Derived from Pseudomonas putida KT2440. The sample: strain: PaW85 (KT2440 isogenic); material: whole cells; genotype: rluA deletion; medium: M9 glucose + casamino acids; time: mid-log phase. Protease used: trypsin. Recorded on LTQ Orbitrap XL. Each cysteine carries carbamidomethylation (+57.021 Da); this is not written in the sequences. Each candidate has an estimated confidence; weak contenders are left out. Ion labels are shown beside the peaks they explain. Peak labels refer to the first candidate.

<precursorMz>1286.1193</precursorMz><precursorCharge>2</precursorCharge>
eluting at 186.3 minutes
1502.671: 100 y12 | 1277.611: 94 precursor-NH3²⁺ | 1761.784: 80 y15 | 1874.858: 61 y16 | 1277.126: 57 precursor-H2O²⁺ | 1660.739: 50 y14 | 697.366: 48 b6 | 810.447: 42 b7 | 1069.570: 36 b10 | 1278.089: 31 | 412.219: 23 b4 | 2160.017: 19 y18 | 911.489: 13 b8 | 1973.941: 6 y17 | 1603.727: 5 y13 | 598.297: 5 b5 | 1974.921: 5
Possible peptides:
* KPADWVITGTPQSYEIYGCMVR (0.90)
Mods: only the fixed ones
Formula: C115H175N29O34S2
Precursor error: -2.2 ppm
Cleavages seen: 7 of 21
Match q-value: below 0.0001
Taxon: Pseudomonas putida